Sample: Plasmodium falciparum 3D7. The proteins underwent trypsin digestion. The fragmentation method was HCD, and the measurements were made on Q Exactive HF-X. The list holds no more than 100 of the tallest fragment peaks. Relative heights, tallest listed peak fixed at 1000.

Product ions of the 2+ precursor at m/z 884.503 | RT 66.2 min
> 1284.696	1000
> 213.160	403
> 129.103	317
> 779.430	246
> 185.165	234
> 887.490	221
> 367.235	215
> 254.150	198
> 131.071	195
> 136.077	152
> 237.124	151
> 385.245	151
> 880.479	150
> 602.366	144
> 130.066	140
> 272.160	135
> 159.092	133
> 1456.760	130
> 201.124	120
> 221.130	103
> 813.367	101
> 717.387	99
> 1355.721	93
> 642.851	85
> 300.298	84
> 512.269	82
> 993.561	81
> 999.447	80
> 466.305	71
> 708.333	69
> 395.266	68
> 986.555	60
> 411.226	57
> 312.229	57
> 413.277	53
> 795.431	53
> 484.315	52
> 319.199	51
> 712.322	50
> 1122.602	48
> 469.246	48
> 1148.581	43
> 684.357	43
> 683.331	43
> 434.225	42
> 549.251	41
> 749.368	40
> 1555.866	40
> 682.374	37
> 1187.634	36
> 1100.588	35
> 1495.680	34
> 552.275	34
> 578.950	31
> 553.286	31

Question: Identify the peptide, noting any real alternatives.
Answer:
* VLVTAPSNVAVDQLSVR | very high

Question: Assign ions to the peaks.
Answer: {"a2": 185.165, "internal VT": 201.124, "b2": 213.160, "internal VTA-18": 254.150, "internal VTA": 272.160, "b3": 312.229, "internal LVTA": 385.245, "b4-18": 395.266, "b4": 413.277, "b5-18": 466.305, "b5": 484.315, "y5": 602.366, "y12^2": 642.851, "y6": 717.387, "y8": 887.490, "y9": 986.555, "y10": 1100.588, "y11": 1187.634, "y12": 1284.696, "y13": 1355.721, "y14": 1456.760, "y15": 1555.866}

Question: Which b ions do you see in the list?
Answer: b2, b3, b4 and b5.

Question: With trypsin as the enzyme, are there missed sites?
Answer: There are none.

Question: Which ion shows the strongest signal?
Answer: m/z 1284.696 is assigned as y12, that is, the last 12 residues (PSNVAVDQLSVR), charge 1+.

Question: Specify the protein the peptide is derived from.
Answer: Regulator of nonsense transcripts 1, putative (PF3D7_1005500, A0A143ZY29), residues 858 to 874.